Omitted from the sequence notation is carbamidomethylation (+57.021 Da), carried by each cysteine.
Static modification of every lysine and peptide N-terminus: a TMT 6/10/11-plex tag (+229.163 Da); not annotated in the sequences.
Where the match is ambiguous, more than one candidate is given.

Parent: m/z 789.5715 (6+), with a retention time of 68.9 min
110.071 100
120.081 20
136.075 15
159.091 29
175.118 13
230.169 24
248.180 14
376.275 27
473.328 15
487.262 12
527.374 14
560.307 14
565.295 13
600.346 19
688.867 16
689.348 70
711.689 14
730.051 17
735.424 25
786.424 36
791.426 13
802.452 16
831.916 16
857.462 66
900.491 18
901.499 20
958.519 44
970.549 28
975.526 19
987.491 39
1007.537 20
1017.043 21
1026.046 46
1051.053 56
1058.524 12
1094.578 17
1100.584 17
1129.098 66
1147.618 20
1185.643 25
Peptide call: AFITHGGTN(deam)GIYEAIYHGVPMVGVPMLGDQPHNIAHMEAK
Estimated confidence: very low
Also possible: none found
Precursor neutral mass: 4731.385 Da
Peak identities:
110.071 100 immonium H
120.081 20 immonium F
136.075 15 immonium Y
159.091 29 none
175.118 13 none
230.169 24 cleaved tag
248.180 14 none
376.275 27 y1
473.328 15 none
487.262 12 none
527.374 14 none
560.307 14 none
565.295 13 b9++
600.346 19 none
688.867 16 y10++
689.348 70 none
711.689 14 b18+++
730.051 17 none
735.424 25 none
786.424 36 none
791.426 13 none
802.452 16 none
831.916 16 b14++
857.462 66 none
900.491 18 none
901.499 20 none
958.519 44 none
970.549 28 none
975.526 19 none
987.491 39 none
1007.537 20 none
1017.043 21 none
1026.046 46 none
1051.053 56 none
1058.524 12 b18-NH3++
1094.578 17 none
1100.584 17 none
1129.098 66 none
1147.618 20 none
1185.643 25 none

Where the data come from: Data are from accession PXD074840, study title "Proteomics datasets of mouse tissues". This one is from Mus musculus. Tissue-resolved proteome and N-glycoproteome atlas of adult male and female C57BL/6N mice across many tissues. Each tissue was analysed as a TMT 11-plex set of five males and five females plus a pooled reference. Enzyme: trypsin. Fragment spectra were generated by HCD and measured on Orbitrap Exploris 240.